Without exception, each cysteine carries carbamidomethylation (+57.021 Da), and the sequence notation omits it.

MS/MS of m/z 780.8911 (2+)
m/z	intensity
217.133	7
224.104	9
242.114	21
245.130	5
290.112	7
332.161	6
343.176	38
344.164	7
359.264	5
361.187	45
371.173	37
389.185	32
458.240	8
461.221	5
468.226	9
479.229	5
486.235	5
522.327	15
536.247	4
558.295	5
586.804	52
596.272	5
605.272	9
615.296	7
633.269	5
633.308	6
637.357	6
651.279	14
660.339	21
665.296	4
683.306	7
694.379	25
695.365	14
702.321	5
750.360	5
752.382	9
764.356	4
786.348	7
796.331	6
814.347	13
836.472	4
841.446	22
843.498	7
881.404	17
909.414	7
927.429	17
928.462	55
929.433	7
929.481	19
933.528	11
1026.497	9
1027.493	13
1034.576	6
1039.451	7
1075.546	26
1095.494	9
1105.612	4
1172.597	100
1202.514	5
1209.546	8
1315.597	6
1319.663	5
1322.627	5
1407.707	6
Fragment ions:
y3 +IVK	359.264
y4 +Y	522.327
y5 +D	637.357
y6 +G	694.379
y7 +F	841.446
y9 +FS	1075.546
y10 +P	1172.597
y10^2+	586.804
y11 +F	1319.663
y11^2+	660.339
y13^2+ +PS	752.382
b3 +GPS	242.114
b4 +F	389.185
b5 +P	486.235
b6 +F	633.308
b10	1039.451
b11 +Y	1202.514
b12 +I	1315.597
b3-H2O	224.104
b4-H2O	371.173
b5-H2O	468.226
b6-H2O	615.296
b7-H2O	702.321
a4	361.187
a5	458.240
internal FP-CO	217.133
internal FP	245.130
internal PSF	332.161
internal SFPF	479.229
internal PFSFG	536.247
internal PFSFGD	651.279
Peptide: GPSFPFSFGDYIVK, firm
PTMs: none
Molecular formula: C77H105N15O20
Precursor mass error: +1.0 ppm
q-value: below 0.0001

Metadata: The material is from Adineta vaga. Recorded for this sample: material: whole animal soluble protein extract. The digestion used trypsin. Which instrument? timsTOF Pro.